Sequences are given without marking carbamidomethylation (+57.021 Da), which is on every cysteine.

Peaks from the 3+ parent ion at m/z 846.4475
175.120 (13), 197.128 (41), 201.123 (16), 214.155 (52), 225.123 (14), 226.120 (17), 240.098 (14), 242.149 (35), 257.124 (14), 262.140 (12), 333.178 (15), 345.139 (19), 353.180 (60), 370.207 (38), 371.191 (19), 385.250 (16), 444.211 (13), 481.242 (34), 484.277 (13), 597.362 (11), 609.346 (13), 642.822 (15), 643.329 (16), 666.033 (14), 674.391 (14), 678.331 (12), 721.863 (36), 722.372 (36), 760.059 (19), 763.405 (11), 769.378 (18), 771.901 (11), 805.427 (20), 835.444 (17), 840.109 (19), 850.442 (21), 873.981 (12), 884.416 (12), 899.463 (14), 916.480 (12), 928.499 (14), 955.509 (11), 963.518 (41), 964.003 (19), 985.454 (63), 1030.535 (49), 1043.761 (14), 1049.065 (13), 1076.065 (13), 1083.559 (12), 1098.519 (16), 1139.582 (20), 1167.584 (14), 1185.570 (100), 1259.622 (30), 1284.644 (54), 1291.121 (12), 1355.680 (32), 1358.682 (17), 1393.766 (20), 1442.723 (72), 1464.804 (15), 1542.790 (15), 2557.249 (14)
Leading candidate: QLQQLQELLSAVSLTDHEGLADK via the M+1 peak
Match probability: 90%
PTMs: none
Formula: C109H182N30O39
Monoisotopic mass: 2535.3180 Da
Cleavages seen: 12 of 22
Protein's organism: Homo sapiens
Neutral mass: 2536.321 Da (M+1 peak)
Stretches of unproven order: Q1-L2, Q4-Q6, E7-L9, S13-L14, H17-L20, D22-K23
Ion assignments: 262.140 y2, 333.178 y3, 769.378 y7, 884.416 y8, 985.454 y9, 1185.570 y11, 1284.644 y12, 642.822 y12²⁺, 1355.680 y13, 678.331 y13²⁺, 1442.723 y14, 721.863 y14²⁺, 899.463 y17²⁺, 242.149 b2, 370.207 b3, 1167.584 y11-H2O, 1139.582 y21-NH3²⁺, 225.123 b2-NH3, 353.180 b3-NH3, 481.242 b4-NH3, 722.372 b6-NH3, 850.442 b7-H2O, 963.518 b8-H2O, 214.155 a2, 840.109 parent-H2O³⁺, 201.123 int(LS), 257.124 int(QQ), 371.191 int(LQE), 484.277 int(LQEL), 643.329 y12²⁺+i

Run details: Species of origin: Homo sapiens. For these spectra the fragmentation method was HCD.